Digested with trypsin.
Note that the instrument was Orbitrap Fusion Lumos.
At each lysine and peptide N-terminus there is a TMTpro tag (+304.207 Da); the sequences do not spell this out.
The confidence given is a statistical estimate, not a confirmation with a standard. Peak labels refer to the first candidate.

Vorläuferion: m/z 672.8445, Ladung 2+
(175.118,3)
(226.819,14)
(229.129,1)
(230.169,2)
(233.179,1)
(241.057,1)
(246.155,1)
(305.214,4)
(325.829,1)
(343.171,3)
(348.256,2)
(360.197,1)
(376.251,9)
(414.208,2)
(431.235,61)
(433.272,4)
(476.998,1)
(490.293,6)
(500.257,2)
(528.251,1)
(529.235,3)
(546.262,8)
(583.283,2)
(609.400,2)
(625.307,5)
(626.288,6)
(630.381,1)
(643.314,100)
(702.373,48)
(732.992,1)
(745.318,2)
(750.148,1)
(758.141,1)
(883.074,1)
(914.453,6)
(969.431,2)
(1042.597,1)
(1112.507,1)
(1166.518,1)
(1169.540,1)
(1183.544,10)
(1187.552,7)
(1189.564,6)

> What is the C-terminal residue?
It is arginine (R).

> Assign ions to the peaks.
175.118  y1 +R
246.155  y2 +A
360.197  y3 +N
431.235  y4 +A
546.262  y5 +N(+0.98)
643.314  y6 +P
969.431  y10
376.251  b1 +A
433.272  b2 +G
490.293  b3 +G
702.373  b5 +PD
914.453  b7 +PN(+0.98)
229.129  y2-NH3
343.171  y3-NH3
414.208  y4-NH3
529.235  y5-NH3
626.288  y6-NH3
348.256  a1
305.214  whole tag

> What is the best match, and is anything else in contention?
AGGPDPN(+0.98)ANAR (99%)

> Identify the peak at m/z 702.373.
Ion: b5. m/z: 702.373. Corresponds to the first 5 residues (AGGPD), charge 1+.